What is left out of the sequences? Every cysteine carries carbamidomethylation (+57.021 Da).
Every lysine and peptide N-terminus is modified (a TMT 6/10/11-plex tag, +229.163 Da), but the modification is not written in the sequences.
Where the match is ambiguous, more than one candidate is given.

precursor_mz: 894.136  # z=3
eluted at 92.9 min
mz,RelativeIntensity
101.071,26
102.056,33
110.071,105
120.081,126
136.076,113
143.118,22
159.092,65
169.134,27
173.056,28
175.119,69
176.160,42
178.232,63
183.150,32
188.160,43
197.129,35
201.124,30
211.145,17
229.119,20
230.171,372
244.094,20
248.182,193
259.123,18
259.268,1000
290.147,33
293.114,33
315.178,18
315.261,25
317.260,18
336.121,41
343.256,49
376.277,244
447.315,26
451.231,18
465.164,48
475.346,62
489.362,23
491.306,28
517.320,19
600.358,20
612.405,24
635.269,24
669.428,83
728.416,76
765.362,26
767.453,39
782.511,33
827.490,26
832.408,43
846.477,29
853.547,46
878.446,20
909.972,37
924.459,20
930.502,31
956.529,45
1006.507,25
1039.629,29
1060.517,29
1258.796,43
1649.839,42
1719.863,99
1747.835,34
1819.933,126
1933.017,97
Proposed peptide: DLGVNVELDNSEWNVYIDK
Estimated probability: 70%
Lower-ranked matches: NLGVDVELDNSEWNVYIDK (5%)
The fragments do not clearly separate these candidates.
Measured neutral mass: 2679.386 Da
Marked peaks for the first candidate: [(230.171, "cleaved tag"), (376.277, "y(1)"), (136.076, "immonium Y"), (728.416, "b(5)"), (159.092, "immonium W"), (956.529, "b(7)"), (767.453, "y(4)"), (102.056, "immonium E"), (491.306, "y(2)"), (827.490, "b(6)")]

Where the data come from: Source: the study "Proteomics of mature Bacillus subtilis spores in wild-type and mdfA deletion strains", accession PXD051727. Source organism: Bacillus subtilis PY79. Sample conditions: strain: PY79; material: mature spores; extract: high pH reversed-phase peptide fraction; fraction: 4. Proteolysis: trypsin. Acquisition was done on Orbitrap Fusion.